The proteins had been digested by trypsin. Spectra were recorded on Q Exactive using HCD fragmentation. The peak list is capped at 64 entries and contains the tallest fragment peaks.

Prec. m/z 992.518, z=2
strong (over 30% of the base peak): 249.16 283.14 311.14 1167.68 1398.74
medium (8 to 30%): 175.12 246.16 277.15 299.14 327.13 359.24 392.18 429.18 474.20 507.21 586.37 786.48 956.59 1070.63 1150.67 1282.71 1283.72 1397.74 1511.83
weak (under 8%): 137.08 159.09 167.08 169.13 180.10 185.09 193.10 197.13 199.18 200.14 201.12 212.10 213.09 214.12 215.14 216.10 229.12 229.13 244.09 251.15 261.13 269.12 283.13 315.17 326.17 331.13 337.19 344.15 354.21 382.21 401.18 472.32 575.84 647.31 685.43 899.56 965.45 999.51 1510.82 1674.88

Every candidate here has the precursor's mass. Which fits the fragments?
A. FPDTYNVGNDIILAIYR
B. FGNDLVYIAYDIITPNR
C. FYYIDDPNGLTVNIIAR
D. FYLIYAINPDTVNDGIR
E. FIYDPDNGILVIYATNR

The answer is FYYIDDPNGLTVNIIAR, option C.

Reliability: 0.99
Ion assignments: 175.12: y1 | 185.09: int DP-CO | 197.13: int LT-H2O | 201.12: int TV | 212.10: int PN | 213.09: int DP | 214.12: int VN | 215.14: int LT | 229.12: int ID | 229.13: y2-NH3 | 246.16: y2 | 249.16: int YI-CO | 269.12: int PNG | 277.15: int YI | 283.14: a2 | 299.14: int YY-CO | 311.14: b2 | 315.17: int TVN | 327.13: int YY | 344.15: int IDD | 359.24: y3 | 382.21: int PNGL | 392.18: int YID | 472.32: y4 | 474.20: b3 | 507.21: int YIDD | 586.37: y5 | 685.43: y6 | 786.48: y7 | 899.56: y8 | 956.59: y9 | 1070.63: y10 | 1150.67: y11-NH3 | 1167.68: y11 | 1282.71: y12 | 1283.72: y12 isotope | 1397.74: y13 | 1398.74: y13 isotope | 1510.82: y14 | 1511.83: y14 isotope